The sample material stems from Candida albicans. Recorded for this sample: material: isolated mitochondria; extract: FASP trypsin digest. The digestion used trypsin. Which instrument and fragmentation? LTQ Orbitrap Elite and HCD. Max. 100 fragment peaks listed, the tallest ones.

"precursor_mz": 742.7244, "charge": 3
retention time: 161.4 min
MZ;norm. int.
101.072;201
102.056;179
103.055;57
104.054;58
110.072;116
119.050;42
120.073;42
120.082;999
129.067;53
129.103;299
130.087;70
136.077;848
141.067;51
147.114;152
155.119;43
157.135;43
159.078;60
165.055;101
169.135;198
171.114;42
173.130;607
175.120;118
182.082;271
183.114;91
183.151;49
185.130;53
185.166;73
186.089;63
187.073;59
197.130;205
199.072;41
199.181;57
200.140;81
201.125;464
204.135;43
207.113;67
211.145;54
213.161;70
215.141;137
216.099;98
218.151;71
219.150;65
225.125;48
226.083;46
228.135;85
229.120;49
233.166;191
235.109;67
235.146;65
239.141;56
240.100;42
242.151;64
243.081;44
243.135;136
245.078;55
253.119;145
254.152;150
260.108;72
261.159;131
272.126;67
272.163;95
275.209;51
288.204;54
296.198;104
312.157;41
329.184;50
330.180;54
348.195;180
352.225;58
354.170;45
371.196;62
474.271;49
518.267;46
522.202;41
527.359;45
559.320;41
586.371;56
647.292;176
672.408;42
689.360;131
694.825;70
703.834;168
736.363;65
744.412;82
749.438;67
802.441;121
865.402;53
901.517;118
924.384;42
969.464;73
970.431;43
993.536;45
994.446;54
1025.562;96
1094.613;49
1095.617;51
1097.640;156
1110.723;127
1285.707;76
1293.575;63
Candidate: YVDGVDFFSVPVVLSQGEIR, good
Modifications: none
Calculated mass: 2225.1368 Da
Protein: Malate dehydrogenase (MDH1-3, Q5A5S6)
Residues: 281-300
Taxon: Candida albicans
Residues the ladder does not order: Y1-V10, P11-V12, S15-Q16, G17-E18
Labelled peaks: 120.082 (F immonium), 136.077 (Y immonium), 101.072 (Q immonium), 102.056 (E immonium), 1097.640 (y10), 689.360 (y6), 802.441 (y7), 175.120 (y1), 901.517 (y8), 296.198 (VPV internal), 272.126 (VDG internal), 235.146 (a2), 371.196 (VDGV internal), 288.204 (y2), 329.184 (LSQ internal), 474.271 (y4)